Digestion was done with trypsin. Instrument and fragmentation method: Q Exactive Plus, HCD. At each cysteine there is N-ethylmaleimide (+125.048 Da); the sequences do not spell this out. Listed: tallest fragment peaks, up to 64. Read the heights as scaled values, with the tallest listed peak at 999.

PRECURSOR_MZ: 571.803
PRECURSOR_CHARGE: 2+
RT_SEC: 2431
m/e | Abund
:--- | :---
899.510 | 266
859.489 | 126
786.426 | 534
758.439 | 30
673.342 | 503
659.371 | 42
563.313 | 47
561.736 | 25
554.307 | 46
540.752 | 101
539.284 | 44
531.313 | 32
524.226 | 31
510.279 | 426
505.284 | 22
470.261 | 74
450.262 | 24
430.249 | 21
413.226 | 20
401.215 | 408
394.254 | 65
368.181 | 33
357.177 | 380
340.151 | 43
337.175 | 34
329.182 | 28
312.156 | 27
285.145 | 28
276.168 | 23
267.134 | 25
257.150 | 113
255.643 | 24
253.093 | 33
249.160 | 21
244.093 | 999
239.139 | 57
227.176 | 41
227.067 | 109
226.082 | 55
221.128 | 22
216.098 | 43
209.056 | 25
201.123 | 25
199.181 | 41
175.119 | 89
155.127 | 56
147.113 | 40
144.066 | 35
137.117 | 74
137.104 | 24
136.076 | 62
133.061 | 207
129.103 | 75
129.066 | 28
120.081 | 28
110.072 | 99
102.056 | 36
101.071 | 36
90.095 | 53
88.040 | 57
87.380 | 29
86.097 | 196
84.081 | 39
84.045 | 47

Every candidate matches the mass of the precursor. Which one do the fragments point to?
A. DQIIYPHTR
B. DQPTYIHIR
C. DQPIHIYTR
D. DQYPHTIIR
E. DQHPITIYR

DQIIYPHTR, listed as A.

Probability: 0.99
Ions assigned:
ion	m/z
y1	175.119
y2	276.168
y3	413.226
y4	510.279
y4++	255.643
y5	673.342
y5++	337.175
y6	786.426
y7	899.510
y7++	450.262
b2	244.093
b3	357.177
b4	470.261
y8-H2O++	505.284
b2-H2O	226.082
b2-NH3	227.067
b3-NH3	340.151
a1	88.040
a2	216.098
a3	329.182
internal-II-CO	199.181
internal-II	227.176
Q-NH3 immonium	84.045
L/I immonium	86.097
Q immonium	101.071
H immonium	110.072
Y immonium	136.076